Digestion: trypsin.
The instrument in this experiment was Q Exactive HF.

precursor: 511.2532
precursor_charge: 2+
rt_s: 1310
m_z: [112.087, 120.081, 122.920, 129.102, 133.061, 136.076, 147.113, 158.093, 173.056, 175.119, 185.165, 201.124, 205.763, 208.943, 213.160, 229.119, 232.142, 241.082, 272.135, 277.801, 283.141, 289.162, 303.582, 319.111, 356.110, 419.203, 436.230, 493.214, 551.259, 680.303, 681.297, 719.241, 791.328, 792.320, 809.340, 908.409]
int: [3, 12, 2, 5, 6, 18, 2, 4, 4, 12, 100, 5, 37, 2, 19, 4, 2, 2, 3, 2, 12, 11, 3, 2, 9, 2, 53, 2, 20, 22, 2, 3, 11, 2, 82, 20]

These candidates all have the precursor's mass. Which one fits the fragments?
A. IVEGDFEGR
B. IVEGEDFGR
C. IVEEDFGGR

C
Count of matched b and y ions: 6 for A, 6 for B and 9 for C.

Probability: 0.99
Identified fragments: 112.087 (Imm-R-NH3), 120.081 (Imm-F), 158.093 (y_1-NH3+), 175.119 (y_1+), 185.165 (a_2+), 201.124 (internal-VE-CO), 213.160 (b_2+), 229.119 (internal-VE), 232.142 (y_2+), 272.135 (y_3-NH3+), 289.162 (y_3+), 419.203 (y_4-NH3+), 436.230 (y_4+), 551.259 (y_5+), 680.303 (y_6+), 791.328 (y_7-H2O+), 792.320 (y_7-NH3+), 809.340 (y_7+), 908.409 (y_8+)